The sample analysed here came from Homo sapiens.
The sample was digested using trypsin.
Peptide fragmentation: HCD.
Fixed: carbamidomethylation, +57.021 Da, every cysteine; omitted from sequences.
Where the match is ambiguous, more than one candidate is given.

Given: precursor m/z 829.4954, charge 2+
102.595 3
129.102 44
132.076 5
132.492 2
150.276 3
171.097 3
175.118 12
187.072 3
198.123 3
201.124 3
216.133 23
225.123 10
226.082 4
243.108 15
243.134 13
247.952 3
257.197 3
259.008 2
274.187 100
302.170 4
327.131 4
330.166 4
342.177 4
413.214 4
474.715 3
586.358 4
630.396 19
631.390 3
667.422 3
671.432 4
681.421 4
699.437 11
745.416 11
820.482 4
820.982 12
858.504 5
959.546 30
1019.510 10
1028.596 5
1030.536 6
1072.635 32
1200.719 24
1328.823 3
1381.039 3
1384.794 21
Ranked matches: {"(+42.01)-SLSKKLTLDKLDVR": "99%"}
PTMs: acetylation on the N-terminus; Elemental formula: C73H132N20O23; Monoisotopic mass: 1656.9774 Da; Error: -0.7 ppm; Cleavages seen: 10 of 13; Taxon: Homo sapiens; Measured neutral mass: 1656.976 Da
Assigned peaks: 175.118 [y1] | 198.123 [internal SK-H2O] | 201.124 [internal LS] | 216.133 [internal SK] | 225.123 [b2-H2O] | 243.134 [b2] | 257.197 [internal KK] | 274.187 [y2] | 302.170 [a3] | 330.166 [b3] | 586.358 [b5] | 630.396 [y5] | 681.421 [b6-H2O] | 699.437 [b6] | 745.416 [y6] | 820.482 [parent-H2O(2+)] | 820.982 [parent-NH3(2+)] | 858.504 [y7] | 959.546 [y8] | 1028.596 [b9] | 1072.635 [y9] | 1200.719 [y10] | 1328.823 [y11] | 1384.794 [b12]